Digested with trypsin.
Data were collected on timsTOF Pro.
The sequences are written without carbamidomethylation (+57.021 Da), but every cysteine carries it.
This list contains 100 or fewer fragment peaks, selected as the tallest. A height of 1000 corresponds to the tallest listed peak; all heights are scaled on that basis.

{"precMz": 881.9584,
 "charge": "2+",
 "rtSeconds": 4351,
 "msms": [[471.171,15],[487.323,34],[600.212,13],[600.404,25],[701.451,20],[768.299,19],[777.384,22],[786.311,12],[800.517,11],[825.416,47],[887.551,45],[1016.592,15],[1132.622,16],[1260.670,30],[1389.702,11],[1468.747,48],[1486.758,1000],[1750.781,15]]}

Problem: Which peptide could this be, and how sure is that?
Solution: {"LYPEEDESVTILNIK": "99%"}

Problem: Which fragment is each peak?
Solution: 471.171 [internal PEED], 487.323 [y4], 600.212 [internal PEEDE], 600.404 [y5], 701.451 [y6], 800.517 [y7], 825.416 [y14^2+], 887.551 [y8], 1016.592 [y9], 1260.670 [y11], 1468.747 [y13-H2O], 1486.758 [y13]

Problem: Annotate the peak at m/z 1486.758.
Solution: What appears at m/z 1486.758 is y13, namely the last 13 residues (PEEDESVTILNIK), charge 1+.

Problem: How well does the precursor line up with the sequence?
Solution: The deviation from the calculated m/z of 881.9591 is -0.8 ppm.